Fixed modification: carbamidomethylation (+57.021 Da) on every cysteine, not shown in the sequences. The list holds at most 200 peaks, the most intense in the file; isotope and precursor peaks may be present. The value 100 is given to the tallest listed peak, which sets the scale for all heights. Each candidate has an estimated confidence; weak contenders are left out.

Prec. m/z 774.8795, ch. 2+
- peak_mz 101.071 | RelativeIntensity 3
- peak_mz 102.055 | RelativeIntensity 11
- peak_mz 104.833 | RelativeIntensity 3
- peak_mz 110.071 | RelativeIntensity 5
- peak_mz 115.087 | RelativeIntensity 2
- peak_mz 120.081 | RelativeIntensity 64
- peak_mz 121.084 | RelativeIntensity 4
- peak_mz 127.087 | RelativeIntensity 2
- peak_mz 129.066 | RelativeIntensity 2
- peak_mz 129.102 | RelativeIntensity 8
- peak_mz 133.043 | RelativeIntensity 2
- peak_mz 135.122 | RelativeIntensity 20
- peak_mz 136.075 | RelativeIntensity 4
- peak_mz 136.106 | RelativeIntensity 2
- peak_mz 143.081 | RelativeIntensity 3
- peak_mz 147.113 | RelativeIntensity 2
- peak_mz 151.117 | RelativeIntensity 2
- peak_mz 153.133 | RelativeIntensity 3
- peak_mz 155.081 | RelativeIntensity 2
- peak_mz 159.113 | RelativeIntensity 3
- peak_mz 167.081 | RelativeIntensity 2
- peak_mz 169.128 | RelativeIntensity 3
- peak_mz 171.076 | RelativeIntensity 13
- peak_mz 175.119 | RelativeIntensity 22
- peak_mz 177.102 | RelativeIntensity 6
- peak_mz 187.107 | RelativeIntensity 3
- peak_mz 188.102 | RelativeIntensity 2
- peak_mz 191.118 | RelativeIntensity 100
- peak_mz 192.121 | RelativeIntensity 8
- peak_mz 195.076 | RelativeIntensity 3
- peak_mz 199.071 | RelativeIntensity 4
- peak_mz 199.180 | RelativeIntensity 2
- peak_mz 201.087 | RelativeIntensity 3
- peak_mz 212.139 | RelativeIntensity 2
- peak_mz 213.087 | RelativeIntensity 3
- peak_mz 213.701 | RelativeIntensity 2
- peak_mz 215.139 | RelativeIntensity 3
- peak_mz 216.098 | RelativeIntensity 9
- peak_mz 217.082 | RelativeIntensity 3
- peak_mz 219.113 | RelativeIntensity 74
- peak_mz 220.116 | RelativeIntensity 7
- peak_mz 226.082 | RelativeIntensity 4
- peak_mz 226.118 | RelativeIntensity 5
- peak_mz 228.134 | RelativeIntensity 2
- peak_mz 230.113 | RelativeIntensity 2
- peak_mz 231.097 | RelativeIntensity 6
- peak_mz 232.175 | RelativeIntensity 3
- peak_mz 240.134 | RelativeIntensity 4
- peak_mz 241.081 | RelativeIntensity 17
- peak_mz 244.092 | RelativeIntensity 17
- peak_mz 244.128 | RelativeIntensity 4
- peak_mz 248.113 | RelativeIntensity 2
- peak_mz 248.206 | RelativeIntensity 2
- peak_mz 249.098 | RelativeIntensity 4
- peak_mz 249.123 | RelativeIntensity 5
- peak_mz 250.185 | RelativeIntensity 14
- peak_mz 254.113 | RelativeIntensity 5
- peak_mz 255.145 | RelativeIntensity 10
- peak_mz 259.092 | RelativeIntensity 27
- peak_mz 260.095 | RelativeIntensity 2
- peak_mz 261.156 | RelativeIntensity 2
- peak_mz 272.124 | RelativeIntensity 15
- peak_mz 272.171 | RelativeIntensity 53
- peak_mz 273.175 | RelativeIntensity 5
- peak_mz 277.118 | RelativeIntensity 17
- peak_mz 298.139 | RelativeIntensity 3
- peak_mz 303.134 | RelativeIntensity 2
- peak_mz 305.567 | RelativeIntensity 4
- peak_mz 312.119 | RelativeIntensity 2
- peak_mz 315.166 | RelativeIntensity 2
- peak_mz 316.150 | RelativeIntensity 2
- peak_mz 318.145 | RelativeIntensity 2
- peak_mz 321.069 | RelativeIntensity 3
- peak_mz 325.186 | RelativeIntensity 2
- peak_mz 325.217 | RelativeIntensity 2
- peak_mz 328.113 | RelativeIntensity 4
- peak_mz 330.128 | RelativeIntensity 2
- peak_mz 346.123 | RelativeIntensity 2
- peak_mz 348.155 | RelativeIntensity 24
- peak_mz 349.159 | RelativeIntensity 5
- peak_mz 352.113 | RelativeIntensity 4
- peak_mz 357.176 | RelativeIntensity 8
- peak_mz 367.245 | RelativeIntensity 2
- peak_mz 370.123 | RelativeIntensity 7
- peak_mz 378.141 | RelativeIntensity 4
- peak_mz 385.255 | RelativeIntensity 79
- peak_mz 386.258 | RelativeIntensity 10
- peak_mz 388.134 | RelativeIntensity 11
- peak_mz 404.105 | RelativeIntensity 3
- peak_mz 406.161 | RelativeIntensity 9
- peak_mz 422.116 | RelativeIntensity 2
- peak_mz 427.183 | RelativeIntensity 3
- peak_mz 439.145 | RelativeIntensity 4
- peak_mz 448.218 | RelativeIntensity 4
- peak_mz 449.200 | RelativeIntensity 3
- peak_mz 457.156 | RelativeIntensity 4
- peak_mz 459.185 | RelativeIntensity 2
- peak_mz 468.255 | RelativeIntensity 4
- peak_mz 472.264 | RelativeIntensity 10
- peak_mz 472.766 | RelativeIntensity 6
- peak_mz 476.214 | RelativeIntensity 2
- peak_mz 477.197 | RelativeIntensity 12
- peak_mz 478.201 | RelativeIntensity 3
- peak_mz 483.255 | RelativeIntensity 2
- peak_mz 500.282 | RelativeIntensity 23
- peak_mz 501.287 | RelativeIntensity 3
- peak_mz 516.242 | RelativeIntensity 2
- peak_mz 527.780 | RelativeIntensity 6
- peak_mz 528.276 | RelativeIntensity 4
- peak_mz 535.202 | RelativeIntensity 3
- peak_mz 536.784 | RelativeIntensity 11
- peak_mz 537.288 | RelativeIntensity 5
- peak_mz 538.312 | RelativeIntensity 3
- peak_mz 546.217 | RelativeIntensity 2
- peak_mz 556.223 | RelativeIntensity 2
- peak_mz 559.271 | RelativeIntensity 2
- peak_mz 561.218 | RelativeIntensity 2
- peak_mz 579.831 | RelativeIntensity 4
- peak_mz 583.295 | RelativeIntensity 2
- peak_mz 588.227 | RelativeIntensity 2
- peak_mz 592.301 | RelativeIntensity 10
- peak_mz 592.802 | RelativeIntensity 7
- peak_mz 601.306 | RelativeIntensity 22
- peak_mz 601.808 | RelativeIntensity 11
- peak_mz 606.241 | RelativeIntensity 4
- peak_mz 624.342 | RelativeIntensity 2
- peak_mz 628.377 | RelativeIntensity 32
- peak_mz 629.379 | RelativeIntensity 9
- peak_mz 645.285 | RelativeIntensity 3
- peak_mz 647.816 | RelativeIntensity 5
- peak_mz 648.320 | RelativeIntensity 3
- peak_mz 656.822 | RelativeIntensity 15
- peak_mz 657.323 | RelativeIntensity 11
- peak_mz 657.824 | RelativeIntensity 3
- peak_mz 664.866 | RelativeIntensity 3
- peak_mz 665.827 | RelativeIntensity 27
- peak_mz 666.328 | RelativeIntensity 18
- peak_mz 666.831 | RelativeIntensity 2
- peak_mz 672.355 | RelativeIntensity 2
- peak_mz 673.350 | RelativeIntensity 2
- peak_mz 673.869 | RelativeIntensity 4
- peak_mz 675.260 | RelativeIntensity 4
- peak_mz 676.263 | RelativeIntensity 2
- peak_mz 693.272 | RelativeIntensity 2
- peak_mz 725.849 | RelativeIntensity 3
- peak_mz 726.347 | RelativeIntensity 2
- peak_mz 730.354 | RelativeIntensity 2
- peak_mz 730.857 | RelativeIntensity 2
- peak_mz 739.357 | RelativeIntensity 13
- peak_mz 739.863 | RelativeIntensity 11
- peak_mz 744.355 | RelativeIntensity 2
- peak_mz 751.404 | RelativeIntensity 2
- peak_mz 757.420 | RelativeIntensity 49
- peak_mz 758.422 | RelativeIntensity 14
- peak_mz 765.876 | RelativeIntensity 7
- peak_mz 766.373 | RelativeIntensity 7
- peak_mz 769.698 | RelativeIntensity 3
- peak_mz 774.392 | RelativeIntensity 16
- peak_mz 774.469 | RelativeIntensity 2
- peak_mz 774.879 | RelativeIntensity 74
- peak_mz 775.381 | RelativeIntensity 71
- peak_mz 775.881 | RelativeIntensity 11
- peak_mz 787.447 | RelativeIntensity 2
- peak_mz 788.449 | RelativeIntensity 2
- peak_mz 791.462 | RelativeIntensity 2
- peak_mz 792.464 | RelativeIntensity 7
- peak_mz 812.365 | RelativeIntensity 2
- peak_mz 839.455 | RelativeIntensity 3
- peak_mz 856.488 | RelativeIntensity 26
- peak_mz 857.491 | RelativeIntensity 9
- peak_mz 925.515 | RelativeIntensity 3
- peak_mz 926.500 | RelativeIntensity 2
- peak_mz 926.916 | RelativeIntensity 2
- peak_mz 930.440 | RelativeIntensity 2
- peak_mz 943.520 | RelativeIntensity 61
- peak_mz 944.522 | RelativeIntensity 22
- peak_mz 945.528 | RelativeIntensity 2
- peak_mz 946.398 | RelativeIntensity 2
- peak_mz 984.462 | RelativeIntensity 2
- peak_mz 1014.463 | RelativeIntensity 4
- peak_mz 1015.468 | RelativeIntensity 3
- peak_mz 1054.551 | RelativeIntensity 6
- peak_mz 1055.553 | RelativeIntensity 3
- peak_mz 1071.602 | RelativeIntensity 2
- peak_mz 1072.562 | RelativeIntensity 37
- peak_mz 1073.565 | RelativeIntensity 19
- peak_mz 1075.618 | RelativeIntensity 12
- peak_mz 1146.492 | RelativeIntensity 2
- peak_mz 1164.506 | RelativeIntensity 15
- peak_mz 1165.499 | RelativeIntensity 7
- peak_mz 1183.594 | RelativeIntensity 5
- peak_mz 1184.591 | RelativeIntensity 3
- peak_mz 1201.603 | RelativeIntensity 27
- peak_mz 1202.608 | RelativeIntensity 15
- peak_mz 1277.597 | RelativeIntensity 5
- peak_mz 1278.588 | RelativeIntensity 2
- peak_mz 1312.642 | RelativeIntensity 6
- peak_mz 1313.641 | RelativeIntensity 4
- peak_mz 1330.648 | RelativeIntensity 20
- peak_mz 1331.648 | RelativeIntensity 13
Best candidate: AFEEESVEKDIPR (confidence 0.99)
Modified residues: none
Elemental formula: C67H105N17O25
Share of listed intensity explained: 79%
Bonds covered: 12 of 12
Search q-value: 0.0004
Organism: Mus musculus
Observed mass: 1547.744 Da
Ions assigned: 175.119 y1; 272.171 y2; 385.255 y3; 500.282 y4; 628.377 y5; 757.420 y6; 856.488 y7; 943.520 y8; 472.264 y8²⁺; 1072.562 y9; 536.784 y9²⁺; 1201.603 y10; 601.306 y10²⁺; 1330.648 y11; 665.827 y11²⁺; 739.357 y12²⁺; 219.113 b2; 348.155 b3; 477.197 b4; 606.241 b5; 693.272 b6; 1164.506 b10; 1277.597 b11; 255.145 y2-NH3; 367.245 y3-H2O; 483.255 y4-NH3; 839.455 y7-NH3; 925.515 y8-H2O; 926.500 y8-NH3; 1054.551 y9-H2O; 527.780 y9-H2O²⁺; 1183.594 y10-H2O; 592.301 y10-H2O²⁺; 1312.642 y11-H2O; 656.822 y11-H2O²⁺; 730.354 y12-H2O²⁺; 459.185 b4-H2O; 588.227 b5-H2O; 675.260 b6-H2O; 516.242 b9-H2O²⁺; 1146.492 b10-H2O; 191.118 a2; 449.200 a4; 765.876 precursor-H2O²⁺; 774.879 precursor²⁺; 159.113 SV-CO internal; 187.107 SV internal; 199.071 ES-H2O internal; 217.082 ES internal; 231.097 EE-CO internal; 241.081 EE-H2O internal; 244.128 KD internal; 249.123 FE-CO internal; 259.092 EE internal; 277.118 FE internal; 298.139 ESV-H2O internal; 316.150 ESV internal; 328.113 EES-H2O internal; 346.123 EES internal; 370.123 EEE-H2O internal; 388.134 EEE internal; 406.161 FEE internal; 535.202 FEEE internal; 102.055 Imm-E; 120.081 Imm-F; 121.084 Imm-F isotope; 192.121 a2 isotope; 220.116 b2 isotope; 260.095 EE internal isotope; 273.175 y2 isotope; 349.159 b3 isotope; 386.258 y3 isotope; 472.766 y8²⁺ isotope; 478.201 b4 isotope; 501.287 y4 isotope; 537.288 y9²⁺ isotope; 592.802 y10-H2O²⁺ isotope; 601.808 y10²⁺ isotope; 629.379 y5 isotope; 657.323 y11-H2O²⁺ isotope; 657.824 y11-H2O²⁺ 2nd isotope; 666.328 y11²⁺ isotope; 666.831 y11²⁺ 2nd isotope; 676.263 b6-H2O isotope; 730.857 y12-H2O²⁺ isotope; 739.863 y12²⁺ isotope; 758.422 y6 isotope; 766.373 precursor-H2O²⁺ isotope; 775.381 precursor²⁺ isotope; 775.881 precursor²⁺ 2nd isotope; 857.491 y7 isotope; 944.522 y8 isotope; 945.528 y8 2nd isotope; 1055.553 y9-H2O isotope; 1073.565 y9 isotope; 1165.499 b10 isotope; 1184.591 y10-H2O isotope; 1202.608 y10 isotope; 1313.641 y11-H2O isotope; 1331.648 y11 isotope

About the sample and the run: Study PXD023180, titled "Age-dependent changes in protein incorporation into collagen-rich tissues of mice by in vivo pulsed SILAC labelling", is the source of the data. Sampled organism(s): Mus musculus. Recorded for this sample: treatment: pulsed SILAC heavy lysine diet. Protease: trypsin. The data were collected using HCD fragmentation.